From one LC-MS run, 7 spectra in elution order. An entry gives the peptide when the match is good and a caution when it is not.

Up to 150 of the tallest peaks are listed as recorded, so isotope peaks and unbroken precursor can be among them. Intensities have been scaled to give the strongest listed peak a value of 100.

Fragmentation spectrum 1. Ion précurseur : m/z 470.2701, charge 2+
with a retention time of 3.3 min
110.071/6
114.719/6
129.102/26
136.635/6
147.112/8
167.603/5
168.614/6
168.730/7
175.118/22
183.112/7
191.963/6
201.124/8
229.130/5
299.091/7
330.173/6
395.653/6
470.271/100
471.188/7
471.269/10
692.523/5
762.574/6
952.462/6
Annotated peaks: none
Interpretation: not identified

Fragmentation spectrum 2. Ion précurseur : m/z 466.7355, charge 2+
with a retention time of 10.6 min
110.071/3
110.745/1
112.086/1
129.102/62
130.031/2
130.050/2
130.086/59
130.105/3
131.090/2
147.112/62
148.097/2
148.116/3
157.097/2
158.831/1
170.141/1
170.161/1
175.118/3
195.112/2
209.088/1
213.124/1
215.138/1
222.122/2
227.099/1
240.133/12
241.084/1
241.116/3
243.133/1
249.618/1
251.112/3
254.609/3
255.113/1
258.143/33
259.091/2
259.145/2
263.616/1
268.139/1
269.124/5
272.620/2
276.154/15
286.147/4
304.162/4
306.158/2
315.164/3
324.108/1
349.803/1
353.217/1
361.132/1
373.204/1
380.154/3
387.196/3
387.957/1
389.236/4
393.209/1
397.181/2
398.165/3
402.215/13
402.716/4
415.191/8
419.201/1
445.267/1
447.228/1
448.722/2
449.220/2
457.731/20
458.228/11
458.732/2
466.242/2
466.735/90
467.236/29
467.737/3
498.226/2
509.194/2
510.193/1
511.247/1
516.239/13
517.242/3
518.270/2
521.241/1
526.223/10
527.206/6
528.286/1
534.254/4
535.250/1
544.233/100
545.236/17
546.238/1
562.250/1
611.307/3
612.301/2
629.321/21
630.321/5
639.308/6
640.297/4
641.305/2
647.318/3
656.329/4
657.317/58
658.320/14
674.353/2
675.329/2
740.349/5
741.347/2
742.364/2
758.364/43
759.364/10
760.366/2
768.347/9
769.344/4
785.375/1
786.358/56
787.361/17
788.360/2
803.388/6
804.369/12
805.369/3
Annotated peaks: none
Interpretation: none found

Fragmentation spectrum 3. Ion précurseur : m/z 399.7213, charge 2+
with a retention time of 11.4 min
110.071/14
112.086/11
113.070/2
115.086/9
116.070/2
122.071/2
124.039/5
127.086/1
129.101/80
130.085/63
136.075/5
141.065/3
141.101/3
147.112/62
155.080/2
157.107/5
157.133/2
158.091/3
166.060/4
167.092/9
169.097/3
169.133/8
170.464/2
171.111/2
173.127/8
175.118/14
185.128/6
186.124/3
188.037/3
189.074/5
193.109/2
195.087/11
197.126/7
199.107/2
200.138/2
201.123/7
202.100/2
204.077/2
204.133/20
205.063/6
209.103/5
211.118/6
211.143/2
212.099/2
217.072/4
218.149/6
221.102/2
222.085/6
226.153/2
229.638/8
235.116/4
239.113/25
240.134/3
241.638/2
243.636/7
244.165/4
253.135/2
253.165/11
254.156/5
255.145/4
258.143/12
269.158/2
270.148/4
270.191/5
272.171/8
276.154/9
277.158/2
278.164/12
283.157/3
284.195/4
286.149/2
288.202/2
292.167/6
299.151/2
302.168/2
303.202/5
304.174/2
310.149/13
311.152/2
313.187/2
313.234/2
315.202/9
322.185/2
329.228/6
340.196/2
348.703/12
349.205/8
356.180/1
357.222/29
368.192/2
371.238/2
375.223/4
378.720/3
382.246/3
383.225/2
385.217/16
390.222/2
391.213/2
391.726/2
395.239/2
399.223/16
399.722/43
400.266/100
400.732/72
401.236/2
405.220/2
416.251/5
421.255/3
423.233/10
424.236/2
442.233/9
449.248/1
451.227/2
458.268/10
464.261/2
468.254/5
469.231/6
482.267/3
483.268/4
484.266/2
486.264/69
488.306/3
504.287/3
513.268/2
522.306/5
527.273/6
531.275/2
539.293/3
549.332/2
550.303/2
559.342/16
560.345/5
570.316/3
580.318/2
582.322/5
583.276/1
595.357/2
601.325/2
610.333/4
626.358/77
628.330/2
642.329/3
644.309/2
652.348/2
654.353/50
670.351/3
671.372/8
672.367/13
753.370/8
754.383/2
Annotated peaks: none
Interpretation: no confident match

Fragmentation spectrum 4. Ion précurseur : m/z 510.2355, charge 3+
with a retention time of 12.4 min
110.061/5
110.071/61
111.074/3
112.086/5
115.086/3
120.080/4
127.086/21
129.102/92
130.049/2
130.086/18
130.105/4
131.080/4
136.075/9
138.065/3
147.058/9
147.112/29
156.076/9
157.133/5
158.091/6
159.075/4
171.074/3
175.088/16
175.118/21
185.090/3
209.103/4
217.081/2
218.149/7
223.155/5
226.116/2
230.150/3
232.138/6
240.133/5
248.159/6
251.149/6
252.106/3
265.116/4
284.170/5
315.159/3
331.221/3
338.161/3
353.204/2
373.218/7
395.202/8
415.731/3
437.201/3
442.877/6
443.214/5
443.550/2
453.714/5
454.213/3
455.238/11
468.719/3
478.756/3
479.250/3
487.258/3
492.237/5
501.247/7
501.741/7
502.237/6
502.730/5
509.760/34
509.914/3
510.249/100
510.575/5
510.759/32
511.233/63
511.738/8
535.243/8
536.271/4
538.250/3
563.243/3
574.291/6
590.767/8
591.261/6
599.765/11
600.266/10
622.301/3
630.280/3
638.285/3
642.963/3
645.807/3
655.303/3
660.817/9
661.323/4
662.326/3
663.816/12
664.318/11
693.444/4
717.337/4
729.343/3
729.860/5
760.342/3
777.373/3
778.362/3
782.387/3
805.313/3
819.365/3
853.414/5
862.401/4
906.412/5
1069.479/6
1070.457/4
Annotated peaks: 147.112 y1; 777.373 y8; 906.412 y9; 453.714 y9++; 1069.479 y10; 535.243 y10++; 599.765 y11++; 663.816 y12++; 442.877 y12+++; 729.343 y13++; 129.102 y1-H2O; 130.086 y1-NH3; 760.342 y8-NH3; 590.767 y11-H2O++; 591.261 y11-NH3++; 655.303 y12-NH3++; 502.730 b9-H2O++; 175.088 a2; 112.086 immonium R-NH3; 136.075 immonium Y; 130.105 y1-H2O 13C; 443.214 y12+++ 13C; 443.550 y12+++ 13C2; 454.213 y9++ 13C; 600.266 y11++ 13C; 664.318 y12++ 13C
Interpretation: AMKEYEGGRGESSK
Match confidence: 0.90

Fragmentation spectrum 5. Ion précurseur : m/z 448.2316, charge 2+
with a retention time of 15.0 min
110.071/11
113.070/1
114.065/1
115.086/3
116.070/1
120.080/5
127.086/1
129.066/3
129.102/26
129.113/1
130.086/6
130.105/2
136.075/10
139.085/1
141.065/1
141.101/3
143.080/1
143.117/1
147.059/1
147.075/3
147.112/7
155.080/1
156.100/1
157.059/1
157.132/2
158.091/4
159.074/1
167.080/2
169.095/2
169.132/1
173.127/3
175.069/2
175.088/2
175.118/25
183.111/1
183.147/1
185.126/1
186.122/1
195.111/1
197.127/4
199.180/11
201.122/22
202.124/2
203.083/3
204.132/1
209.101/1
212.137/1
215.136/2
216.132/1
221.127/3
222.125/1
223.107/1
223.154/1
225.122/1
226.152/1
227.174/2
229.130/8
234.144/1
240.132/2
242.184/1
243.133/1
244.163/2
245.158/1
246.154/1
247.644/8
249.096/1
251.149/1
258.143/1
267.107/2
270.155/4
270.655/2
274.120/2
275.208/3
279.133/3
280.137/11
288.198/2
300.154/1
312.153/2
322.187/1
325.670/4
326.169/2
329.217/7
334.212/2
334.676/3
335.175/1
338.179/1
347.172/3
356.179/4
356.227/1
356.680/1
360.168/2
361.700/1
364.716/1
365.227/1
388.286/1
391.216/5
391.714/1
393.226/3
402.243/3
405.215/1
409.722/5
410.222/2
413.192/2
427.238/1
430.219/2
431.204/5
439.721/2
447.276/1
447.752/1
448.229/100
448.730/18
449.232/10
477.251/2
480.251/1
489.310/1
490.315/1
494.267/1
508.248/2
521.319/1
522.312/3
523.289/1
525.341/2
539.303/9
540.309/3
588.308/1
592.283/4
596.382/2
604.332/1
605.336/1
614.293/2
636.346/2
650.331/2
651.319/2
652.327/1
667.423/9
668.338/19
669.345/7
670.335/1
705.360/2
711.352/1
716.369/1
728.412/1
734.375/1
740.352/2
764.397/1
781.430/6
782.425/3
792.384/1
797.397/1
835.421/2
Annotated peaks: none
Interpretation: unidentified

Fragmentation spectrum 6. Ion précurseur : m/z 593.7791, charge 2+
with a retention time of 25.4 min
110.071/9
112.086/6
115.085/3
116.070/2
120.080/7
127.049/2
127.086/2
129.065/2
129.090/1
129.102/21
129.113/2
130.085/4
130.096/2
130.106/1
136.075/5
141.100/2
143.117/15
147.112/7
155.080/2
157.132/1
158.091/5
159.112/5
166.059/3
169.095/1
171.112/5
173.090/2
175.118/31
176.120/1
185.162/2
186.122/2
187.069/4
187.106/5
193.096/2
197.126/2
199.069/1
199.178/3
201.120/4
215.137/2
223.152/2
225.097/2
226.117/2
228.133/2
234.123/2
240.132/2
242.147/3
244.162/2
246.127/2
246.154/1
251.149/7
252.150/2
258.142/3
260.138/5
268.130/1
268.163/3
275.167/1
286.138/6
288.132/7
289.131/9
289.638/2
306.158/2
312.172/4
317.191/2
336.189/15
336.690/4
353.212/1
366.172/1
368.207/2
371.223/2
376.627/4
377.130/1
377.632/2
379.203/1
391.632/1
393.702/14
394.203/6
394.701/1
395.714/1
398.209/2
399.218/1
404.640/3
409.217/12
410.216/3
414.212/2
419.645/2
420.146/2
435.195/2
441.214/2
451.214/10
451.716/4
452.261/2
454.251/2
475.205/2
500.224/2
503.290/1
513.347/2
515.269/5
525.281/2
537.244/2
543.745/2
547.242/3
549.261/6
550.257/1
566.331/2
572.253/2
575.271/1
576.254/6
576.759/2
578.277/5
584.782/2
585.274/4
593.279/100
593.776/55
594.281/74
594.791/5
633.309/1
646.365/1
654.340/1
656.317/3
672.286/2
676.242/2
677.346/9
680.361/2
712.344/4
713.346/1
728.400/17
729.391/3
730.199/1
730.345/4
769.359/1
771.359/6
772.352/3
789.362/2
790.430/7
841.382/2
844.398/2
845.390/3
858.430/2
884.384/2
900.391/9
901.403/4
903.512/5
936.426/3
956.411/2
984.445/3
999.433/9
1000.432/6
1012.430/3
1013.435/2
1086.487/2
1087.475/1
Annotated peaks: none
Interpretation: no confident match

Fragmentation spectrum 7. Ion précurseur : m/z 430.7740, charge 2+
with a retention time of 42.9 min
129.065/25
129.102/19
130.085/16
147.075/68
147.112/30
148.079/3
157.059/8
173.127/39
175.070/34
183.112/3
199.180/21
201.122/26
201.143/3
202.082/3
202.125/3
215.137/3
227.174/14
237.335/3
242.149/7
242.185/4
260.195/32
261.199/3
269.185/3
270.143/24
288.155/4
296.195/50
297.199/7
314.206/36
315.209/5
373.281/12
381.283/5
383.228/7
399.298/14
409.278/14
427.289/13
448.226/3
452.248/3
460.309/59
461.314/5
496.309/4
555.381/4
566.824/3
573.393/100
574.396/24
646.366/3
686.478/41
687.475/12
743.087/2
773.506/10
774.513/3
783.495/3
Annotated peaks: 147.112 y1; 260.195 y2; 373.281 y3; 460.309 y4; 573.393 y5; 686.478 y6; 773.506 y7; 175.070 b2; 288.155 b3; 129.102 y1-H2O; 130.085 y1-NH3; 242.185 y2-H2O; 555.381 y5-H2O; 157.059 b2-H2O; 270.143 b3-H2O; 383.228 b4-H2O; 147.075 a2; 173.127 int. SL-CO; 183.112 int. SL-H2O; 199.180 int. LI-CO; 201.122 int. SL; 227.174 int. LI; 296.195 int. SLI-H2O; 314.206 int. SLI; 427.289 int. LISL; 148.079 a2 13C; 202.125 int. SL 13C; 261.199 y2 13C; 297.199 int. SLI-H2O 13C; 315.209 int. SLI 13C; 461.314 y4 13C; 574.396 y5 13C; 687.475 y6 13C; 774.513 y7 13C
Interpretation: SSLISLLK
Match confidence: 0.95

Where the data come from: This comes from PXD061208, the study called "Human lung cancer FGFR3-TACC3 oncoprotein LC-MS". The sample under study is from Homo sapiens. The study looks for interaction partners that may mediate oncogenesis driven by the FGFR3-TACC3 fusion in lung cancer. FLAG immunoprecipitates from A549 cells expressing FGFR3 or one of two FGFR3-TACC3 fusion variants (FTS, FTL) were analysed by label-free quantitative proteomics. Recorded for this sample: strain: A549; material: cell lysate immunoprecipitate; extract: anti-FLAG immunoprecipitation. The protein sample was treated with trypsin for digestion. For these measurements the instrument was Orbitrap Exploris 480 and fragmentation was done by HCD.